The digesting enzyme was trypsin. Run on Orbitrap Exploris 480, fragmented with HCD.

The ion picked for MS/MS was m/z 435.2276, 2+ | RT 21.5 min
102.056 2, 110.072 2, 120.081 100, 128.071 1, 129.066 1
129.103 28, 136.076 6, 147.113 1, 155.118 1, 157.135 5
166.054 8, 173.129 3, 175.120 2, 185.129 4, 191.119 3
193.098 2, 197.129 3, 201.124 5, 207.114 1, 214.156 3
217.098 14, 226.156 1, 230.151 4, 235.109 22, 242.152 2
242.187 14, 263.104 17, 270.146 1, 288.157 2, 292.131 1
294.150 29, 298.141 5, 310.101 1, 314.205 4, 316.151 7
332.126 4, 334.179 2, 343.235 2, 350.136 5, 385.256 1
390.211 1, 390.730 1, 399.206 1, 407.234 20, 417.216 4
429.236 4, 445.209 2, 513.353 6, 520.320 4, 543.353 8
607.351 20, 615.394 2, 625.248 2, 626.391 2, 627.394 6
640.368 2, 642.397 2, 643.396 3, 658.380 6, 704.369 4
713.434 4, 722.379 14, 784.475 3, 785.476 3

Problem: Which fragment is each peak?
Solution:
y1-64	102.06
immonium F	120.08
y1	166.05
int SI-28	173.13
int SI	201.12
y2-64	230.15
a2	235.11
int IK	242.19
b2	263.10
y2	294.15
int DSI-18	298.14
int DSI	316.15
b3-18	332.13
y3-64	343.24
b3	350.14
y3-17	390.21
y3	407.23
int DSII	429.24
b4-18	445.21
y4	520.32
y5-64	543.35
y5	607.35
y6-64	658.38
y6-18	704.37
y6	722.38

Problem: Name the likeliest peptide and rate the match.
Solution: FDSIIKM[Oxidation]
Estimated probability: 99%
Another precursor seems to contribute: LALGYAAEPIRK/3 at m/z 434.59, with y1 147.11, b2 185.13, y4 513.35, y5 642.40, y6 713.43, y7 784.48